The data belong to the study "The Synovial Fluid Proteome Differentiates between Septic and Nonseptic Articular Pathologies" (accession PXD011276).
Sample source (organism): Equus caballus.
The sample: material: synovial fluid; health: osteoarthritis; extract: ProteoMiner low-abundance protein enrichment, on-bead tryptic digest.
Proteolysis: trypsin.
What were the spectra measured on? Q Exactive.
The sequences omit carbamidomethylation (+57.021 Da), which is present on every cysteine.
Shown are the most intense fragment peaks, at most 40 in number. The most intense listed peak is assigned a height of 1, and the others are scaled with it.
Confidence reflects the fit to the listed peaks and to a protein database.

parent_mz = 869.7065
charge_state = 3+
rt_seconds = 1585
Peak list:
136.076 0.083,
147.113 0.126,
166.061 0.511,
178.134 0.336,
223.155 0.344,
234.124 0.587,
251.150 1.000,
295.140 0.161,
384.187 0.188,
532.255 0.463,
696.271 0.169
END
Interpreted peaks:
y1+ +K: 147.11
y5+: 532.26
b2+ +LH: 251.15
a2+: 223.16
internal PSQA: 384.19
Y immonium: 136.08
Potential peptides:
* LHPSQAYCTDDNECLRDPCAGK (0.60)
Measured neutral mass: 2606.098 Da